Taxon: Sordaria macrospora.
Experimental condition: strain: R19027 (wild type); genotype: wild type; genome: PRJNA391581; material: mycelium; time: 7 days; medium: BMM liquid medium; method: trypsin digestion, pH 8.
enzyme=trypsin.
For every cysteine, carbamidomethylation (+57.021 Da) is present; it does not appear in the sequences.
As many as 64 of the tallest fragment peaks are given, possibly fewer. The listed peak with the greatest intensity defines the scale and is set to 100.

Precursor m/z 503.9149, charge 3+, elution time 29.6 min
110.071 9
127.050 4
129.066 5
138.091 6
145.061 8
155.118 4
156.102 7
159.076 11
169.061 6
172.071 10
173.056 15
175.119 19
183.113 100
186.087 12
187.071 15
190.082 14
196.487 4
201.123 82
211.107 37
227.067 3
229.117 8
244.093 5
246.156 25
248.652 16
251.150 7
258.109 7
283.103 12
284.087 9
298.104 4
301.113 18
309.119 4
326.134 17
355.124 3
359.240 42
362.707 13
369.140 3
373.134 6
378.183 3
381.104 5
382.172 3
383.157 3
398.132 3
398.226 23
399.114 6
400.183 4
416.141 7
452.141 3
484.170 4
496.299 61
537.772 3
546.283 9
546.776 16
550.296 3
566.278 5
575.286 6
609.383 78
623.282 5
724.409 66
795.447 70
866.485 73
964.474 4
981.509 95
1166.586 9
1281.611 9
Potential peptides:
1) EVDGQDAADLHIAR [high, 99%]
Calculated monoisotopic mass: 1508.7219 Da
Precursor mass error: +0.6 ppm
Intensity explained: 79%
Backbone bonds with an ion: 11 of 13
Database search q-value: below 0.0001
Protein match: Uncharacterized protein (SMACR_02309, A0A8S8ZVT0)
Organism: Sordaria macrospora
Precursor neutral mass: 1508.723 Da
Order not fixed by the main ion series: E1-V2, G4-Q5
Ions assigned: 110.071 [H immonium], 145.061 [int. DG-CO], 159.076 [int. DA-CO], 173.056 [int. DG], 175.119 [y1], 186.087 [int. GQ], 187.071 [int. DA], 201.123 [a2], 211.107 [b2-H2O], 229.117 [b2], 244.093 [int. QD], 246.156 [y2], 248.652 [y4^2+], 251.150 [int. LH], 258.109 [int. DAA], 301.113 [int. DGQ], 326.134 [b3-H2O], 359.240 [y3], 362.707 [y6^2+], 373.134 [int. DAAD], 383.157 [b4-H2O], 398.226 [y7^2+], 400.183 [int. VDGQ], 416.141 [int. DGQD], 496.299 [y4], 546.283 [y10-H2O^2+], 546.776 [y10-NH3^2+], 575.286 [y11-NH3^2+], 609.383 [y5], 724.409 [y6], 795.447 [y7], 866.485 [y8], 964.474 [y9-NH3], 981.509 [y9], 1166.586 [y11], 1281.611 [y12]